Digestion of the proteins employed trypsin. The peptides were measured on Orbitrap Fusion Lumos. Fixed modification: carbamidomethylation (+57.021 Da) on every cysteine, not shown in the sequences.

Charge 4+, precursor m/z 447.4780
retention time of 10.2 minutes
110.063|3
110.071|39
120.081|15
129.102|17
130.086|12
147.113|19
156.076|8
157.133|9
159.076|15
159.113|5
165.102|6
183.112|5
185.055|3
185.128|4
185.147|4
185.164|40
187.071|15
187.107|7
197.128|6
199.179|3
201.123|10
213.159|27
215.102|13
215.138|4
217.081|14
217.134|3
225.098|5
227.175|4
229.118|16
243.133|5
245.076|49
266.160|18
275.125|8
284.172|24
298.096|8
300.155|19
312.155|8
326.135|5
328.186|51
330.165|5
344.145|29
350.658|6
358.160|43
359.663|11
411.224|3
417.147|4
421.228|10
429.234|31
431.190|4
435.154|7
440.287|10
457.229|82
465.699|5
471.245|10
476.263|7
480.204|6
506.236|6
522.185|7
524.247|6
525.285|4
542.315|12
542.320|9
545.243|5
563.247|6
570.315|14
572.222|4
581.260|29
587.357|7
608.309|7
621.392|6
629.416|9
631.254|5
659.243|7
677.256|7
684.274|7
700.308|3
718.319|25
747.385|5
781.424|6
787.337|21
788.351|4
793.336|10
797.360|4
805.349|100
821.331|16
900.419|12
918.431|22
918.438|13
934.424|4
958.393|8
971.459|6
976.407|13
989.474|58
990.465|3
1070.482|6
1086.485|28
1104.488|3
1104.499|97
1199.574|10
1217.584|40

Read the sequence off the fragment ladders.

From precursor m/z 447.4780 and charge 4+, the neutral mass comes to 1785.883 Da.

With water plus a proton (19.018) as the starting point, the y ladder from the C-terminus reads:
y1 147.113: +128.095 = K
y2 284.172: +137.059 = H
y3 421.228: +137.056 = H
y4 581.260: +160.032 = C(+57.02)
y5 718.319: +137.059 = H
y6 805.349: +87.030 = S
y7 918.438: +113.089 = L/I
y8 989.474: +71.036 = A
y9 1104.499: +115.025 = D
y10 1217.584: +113.085 = L/I
Going from the last y ion to the whole peptide (MH+): 569.31 = a gap, not read here

We read the b series from the N-terminus, starting from a proton (1.007):
b2 213.159: +212.152 = a gap, perhaps L/I + V
b3 328.186: +115.027 = D
b4 457.229: +129.043 = E
b5 570.315: +113.086 = L/I

Combined: <gap 212.152>DELLDALSHCHHK. These steps give only the mass of each gap. Any L could be I.

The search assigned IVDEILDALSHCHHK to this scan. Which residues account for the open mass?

The gap of 212.152 is IV, calculated 212.152.
The whole peptide comes to 1785.883 Da, against 1785.883 measured.

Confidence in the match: 99%
Fragment matches: H immonium (110.071), y1-H2O (129.102), y1-NH3 (130.086), y1 (147.113), internal AL-CO (157.133), internal DA-CO (159.076), internal LS-H2O (183.112), internal AL (185.128), a2 (185.164), internal DA (187.071), internal VD-CO (187.107), internal IL-CO (199.179), internal LS (201.123), b2 (213.159), internal VD (215.102), internal EI-CO (215.138), internal DE-CO (217.081), internal SH (225.098), internal IL (227.175), internal LD (229.118), internal EI (243.133), internal DE (245.076), y2-H2O (266.160), internal HH (275.125), y2 (284.172), internal HC (298.096), internal LDA (300.155), internal VDE-H2O (326.135), b3 (328.186), internal VDE (344.145), internal DEI (358.160), y5^2 (359.663), y3 (421.228), a4 (429.234), internal HCH (435.154), b4 (457.229), internal DEIL (471.245), internal SHCH (522.185), a5 (542.320), y4-H2O (563.247), b5 (570.315), y4 (581.260), y5 (718.319), y6-H2O (787.337), y6 (805.349), y7-H2O (900.419), y7 (918.438), y8-H2O (971.459), y8 (989.474), y9-H2O (1086.485), y9 (1104.499), y10-H2O (1199.574), y10 (1217.584)